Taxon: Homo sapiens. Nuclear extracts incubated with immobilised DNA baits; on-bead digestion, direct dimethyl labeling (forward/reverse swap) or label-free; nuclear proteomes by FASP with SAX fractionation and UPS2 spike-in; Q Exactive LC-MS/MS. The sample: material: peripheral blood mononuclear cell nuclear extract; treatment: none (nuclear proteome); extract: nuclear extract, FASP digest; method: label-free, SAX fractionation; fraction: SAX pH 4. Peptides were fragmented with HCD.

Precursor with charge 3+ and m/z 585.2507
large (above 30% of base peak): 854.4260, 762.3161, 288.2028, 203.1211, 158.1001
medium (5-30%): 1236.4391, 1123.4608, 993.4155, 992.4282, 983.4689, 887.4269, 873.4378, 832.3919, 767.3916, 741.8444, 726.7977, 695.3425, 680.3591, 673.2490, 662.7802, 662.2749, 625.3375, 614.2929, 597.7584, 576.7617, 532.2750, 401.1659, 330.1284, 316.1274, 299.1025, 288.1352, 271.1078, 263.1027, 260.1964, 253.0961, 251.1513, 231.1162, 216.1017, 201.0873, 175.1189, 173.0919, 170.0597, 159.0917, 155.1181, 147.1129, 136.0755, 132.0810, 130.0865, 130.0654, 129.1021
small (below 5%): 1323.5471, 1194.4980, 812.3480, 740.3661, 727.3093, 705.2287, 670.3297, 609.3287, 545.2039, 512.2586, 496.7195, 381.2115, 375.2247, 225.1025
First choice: MVAEEAMC[+57.0215]HYEDIR
Confidence in the match: confident, 99%
Modifications: carbamidomethylation on C8
Elemental formula: C72H112N20O25S3
Monoisotopic mass: 1752.7270 Da
Error: +1.9 ppm
Intensity explained: 53%
From protein: Alpha-mannosidase 2C1 (MAN2C1, Q9NTJ4)
Residues: 587-600
Protein's organism: Homo sapiens
Peak annotations:
imm(Y) 136.0755
AE-CO internal 173.0919
y(1) 175.1189
AE internal 201.0873
a(2) 203.1211
b(2) 231.1162
y(2) 288.2028
AEE internal 330.1284
AEEA internal 401.1659
y(7)++ 496.7195
y(4) 532.2750
y(9)++ 597.7584
y(10)++ 662.2749
y(10)++ isotope 662.7802
y(5) 695.3425
y(11)++ 726.7977
b(7) 762.3161
y(6) 832.3919
y(7) 992.4282
y(8) 1123.4608
y(9) 1194.4980
y(10) 1323.5471
Probable co-eluting peptide: WESSASFDLK/2 at m/z 585.28, with y(1) 147.1129, y(2) 260.1964, b(2) 316.1274, y(3) 375.2247, y(5) 609.3287, y(6) 680.3591, y(7) 767.3916, y(8) 854.4260, y(9) 983.4689